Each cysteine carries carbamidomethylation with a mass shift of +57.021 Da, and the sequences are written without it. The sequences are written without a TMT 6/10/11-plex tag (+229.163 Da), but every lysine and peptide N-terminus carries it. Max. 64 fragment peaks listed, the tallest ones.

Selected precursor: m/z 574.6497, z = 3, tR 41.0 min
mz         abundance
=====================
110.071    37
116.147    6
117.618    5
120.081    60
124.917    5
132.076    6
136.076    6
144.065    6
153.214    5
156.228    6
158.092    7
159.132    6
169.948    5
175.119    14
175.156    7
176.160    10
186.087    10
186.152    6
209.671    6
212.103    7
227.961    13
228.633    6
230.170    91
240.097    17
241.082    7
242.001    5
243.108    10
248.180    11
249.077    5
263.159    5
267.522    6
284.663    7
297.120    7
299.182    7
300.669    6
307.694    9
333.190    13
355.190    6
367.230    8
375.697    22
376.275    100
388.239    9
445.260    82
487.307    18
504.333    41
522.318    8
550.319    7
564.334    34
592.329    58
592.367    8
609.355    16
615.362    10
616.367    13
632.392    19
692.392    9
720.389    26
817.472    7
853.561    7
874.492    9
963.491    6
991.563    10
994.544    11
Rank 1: ASGFQQGGQQQK
Confidence: confident, 99%
Also possible: none close
Modified residues: only the fixed ones | Chemical formula: C68[13C]8H122N20[15N]2O23 | Monoisotopic mass: 1720.9262 Da | Protein: Protein argonaute-2 (AGO2, Q9VUQ5) | Organism: Drosophila melanogaster | Observed mass: 1720.927 Da | Order not fixed by the main ion series: A1-S2, G8-Q9
Peaks accounted for: 120.081 (immonium F); 158.092 (int(QG-CO)); 186.087 (int(QG)); 230.170 (intact tag); 243.108 (int(QGG)); 376.275 (y1); 388.239 (b2); 445.260 (b3); 487.307 (y2-NH3); 504.333 (y2); 564.334 (a4); 592.329 (b4); 615.362 (y3-NH3); 632.392 (y3); 692.392 (a5); 720.389 (b5); 817.472 (y5); 874.492 (y6)

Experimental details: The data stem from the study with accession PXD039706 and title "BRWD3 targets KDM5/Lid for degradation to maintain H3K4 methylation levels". The sample was prepared from Drosophila melanogaster. Cleavage enzyme: trypsin. The instrument in this experiment was Orbitrap Fusion; ions were fragmented by HCD.